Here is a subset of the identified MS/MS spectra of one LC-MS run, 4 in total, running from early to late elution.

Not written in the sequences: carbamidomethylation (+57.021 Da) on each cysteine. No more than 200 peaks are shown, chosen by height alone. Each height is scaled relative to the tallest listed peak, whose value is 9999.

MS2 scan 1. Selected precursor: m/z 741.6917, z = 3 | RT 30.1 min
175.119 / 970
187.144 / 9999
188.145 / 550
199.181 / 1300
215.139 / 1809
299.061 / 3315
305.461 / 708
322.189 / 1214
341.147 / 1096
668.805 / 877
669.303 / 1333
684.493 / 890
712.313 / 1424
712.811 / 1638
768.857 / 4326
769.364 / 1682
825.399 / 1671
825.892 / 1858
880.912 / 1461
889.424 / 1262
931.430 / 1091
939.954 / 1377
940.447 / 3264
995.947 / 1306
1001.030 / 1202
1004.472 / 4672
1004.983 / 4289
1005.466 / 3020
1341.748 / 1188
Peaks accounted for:
mz,ion
175.119,y1 +R
322.189,y2 +F
668.805,y11++
712.313,y12++ +S
768.857,y13++ +L
825.399,y14++ +L
889.424,y15++ +Q
939.954,y16++ +T
1004.472,y17++ +E
215.139,b2 +TL
880.912,y15-NH3++
931.430,y16-NH3++
995.947,y17-NH3++
187.144,a2
669.303,y11++ isotope
712.811,y12++ isotope
769.364,y13++ isotope
940.447,y16++ isotope
Assignment: TLETQLLSSHSTDSDREFR at M+1 (prob. 0.99)

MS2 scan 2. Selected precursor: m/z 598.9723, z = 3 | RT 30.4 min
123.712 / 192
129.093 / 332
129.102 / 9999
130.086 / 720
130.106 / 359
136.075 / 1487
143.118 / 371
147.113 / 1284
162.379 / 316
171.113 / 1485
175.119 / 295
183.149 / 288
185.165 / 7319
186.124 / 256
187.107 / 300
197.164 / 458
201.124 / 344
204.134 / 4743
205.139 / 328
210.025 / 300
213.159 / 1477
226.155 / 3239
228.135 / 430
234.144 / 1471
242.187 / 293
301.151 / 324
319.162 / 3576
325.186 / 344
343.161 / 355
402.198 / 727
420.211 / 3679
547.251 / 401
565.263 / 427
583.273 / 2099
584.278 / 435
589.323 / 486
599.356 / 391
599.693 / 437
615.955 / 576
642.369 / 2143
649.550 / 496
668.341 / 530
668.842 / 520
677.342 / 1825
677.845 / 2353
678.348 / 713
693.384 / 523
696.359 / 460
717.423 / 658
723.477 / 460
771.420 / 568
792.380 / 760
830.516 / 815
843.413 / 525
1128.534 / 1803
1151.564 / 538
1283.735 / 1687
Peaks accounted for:
mz,ion
147.113,y1 +K
204.134,y2 +G
319.162,y3 +N(+0.98)
420.211,y4 +T
583.273,y5 +Y
696.359,y6 +L
843.413,y7 +F
1128.534,y10 +GNN
677.342,y12++ +PK
213.159,b2 +VL
129.102,y1-H2O
130.086,y1-NH3
186.124,y2-H2O
187.107,y2-NH3
301.151,y3-H2O
402.198,y4-H2O
565.263,y5-H2O
668.341,y12-H2O++
325.186,b7-H2O++
185.165,a2
242.187,a3
143.118,LG-CO internal
171.113,LG internal
226.155,PK internal
228.135,LGG internal
343.161,LGGD internal
136.075,immonium Y
130.106,y1-H2O isotope
205.139,y2 isotope
584.278,y5 isotope
668.842,y12-H2O++ isotope
677.845,y12++ isotope
678.348,y12++ 2nd isotope
Assignment: VLGGDPKGNNFLYTN(+0.98)GK (prob. 0.99)

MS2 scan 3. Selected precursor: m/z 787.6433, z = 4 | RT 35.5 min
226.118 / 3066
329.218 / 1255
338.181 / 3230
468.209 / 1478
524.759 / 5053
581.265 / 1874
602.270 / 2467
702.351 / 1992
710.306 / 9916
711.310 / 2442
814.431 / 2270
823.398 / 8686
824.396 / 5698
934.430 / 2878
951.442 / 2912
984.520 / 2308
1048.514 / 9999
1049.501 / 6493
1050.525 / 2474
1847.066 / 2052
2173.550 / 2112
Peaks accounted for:
mz,ion
338.181,y2 +YR
581.265,y4 +NE
710.306,y5 +E
823.398,y6 +L
951.442,y7 +Q
1048.514,y8 +P
524.759,y8++
602.270,b5
814.431,b7 +VI
934.430,y7-NH3
226.118,PQ internal
711.310,y5 isotope
824.396,y6 isotope
Assignment: SKEQEVITEEEVIKVQNDPQLENEYR at M+1 (prob. 0.85); or something unlisted (prob. 0.15)

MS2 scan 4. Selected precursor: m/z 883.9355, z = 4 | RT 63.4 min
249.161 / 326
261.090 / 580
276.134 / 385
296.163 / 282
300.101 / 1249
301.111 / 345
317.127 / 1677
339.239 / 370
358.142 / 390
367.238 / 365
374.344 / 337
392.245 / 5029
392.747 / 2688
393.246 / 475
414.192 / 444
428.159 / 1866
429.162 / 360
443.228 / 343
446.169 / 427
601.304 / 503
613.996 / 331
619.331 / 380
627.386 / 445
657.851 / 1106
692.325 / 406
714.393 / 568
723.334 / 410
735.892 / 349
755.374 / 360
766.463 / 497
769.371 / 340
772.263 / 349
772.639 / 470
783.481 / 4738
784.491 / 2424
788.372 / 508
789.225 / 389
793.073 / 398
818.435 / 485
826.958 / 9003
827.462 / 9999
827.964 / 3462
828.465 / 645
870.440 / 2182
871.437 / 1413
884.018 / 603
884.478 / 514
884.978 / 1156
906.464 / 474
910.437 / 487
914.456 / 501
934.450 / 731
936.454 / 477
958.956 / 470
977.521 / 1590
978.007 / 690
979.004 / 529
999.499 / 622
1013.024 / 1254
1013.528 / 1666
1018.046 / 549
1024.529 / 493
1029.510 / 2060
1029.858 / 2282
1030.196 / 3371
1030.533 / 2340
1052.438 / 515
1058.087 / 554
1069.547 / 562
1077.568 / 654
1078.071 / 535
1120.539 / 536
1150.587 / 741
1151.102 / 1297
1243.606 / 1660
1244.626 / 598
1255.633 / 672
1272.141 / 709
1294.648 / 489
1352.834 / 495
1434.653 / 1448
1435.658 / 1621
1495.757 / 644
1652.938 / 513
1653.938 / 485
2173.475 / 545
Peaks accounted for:
mz,ion
783.481,y6
392.245,y6++
657.851,y10++
714.393,y11++ +L
1652.938,y13 +PK
826.958,y13++
977.521,y15++ +WD
1013.024,y16++ +A
1150.587,y18++ +FQ
1272.141,y20++ +GW
1029.510,y25+++
317.127,b3 +QGM
446.169,b4 +E
766.463,y6-NH3
818.435,y13-NH3++
300.101,b3-NH3
428.159,b4-H2O
261.090,ME internal
276.134,FQ internal
339.239,PKL internal
358.142,MEP internal
443.228,PPTF internal
392.747,y6++ isotope
393.246,y6++ 2nd isotope
429.162,b4-H2O isotope
784.491,y6 isotope
827.462,y13++ isotope
827.964,y13++ 2nd isotope
828.465,y13++ 3rd isotope
1013.528,y16++ isotope
1653.938,y13 isotope
Assignment: QGMEPPTFTGWFQAWDPKLWETDPLERIR at M+1 (prob. 0.90)

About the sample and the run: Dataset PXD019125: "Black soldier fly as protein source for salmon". The specimen is from Salmo salar. The study tested how diets with graded levels of black soldier fly larvae meal or paste, replacing part of the protein of a fishmeal and plant protein control diet, affect gut health, immune response and the skin mucus proteome of pre-smolt Atlantic salmon. Seven diets (two controls, three larvae meal levels, two larvae paste levels) were fed to triplicate tanks for seven weeks, and skin mucus from three fish per diet was analysed by label-free proteomics. enzyme=trypsin. Which instrument and fragmentation? Q Exactive and HCD.